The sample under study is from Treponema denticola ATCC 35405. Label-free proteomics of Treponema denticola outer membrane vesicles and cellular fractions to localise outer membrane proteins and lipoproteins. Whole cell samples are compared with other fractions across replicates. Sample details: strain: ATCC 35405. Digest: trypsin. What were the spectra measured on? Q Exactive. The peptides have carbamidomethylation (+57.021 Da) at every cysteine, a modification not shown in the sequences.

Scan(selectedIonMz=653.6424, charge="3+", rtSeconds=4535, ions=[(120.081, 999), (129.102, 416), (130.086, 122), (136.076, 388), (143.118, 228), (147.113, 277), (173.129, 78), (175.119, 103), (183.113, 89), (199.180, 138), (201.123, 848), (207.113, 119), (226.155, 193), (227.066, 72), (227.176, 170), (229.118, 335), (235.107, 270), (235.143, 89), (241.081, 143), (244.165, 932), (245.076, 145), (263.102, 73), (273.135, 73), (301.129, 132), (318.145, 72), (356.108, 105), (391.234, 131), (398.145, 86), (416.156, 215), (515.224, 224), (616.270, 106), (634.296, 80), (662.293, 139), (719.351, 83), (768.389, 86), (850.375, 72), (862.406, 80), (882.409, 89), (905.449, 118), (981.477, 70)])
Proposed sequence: VEEDFSFTVHYDVFPK (prob. 90%)
Mods: none | Chemical formula: C93H127N19O28 | Matched intensity: 75% | Bonds covered: 6 of 15 | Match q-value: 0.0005 | Observed mass: 1957.905 Da
Annotated peaks:
y1	147.113
y2	244.165
y3	391.234
y6	768.389
y7	905.449
b2	229.118
y1-H2O	129.102
y1-NH3	130.086
y2-H2O	226.155
a2	201.123
FS-CO internal	207.113
ED-H2O internal	227.066
FS internal	235.107
ED internal	245.076
DF internal	263.102
HY-CO internal	273.135
HY internal	301.129
HYD internal	416.156
VHYD internal	515.224
imm. F	120.081
imm. Y	136.076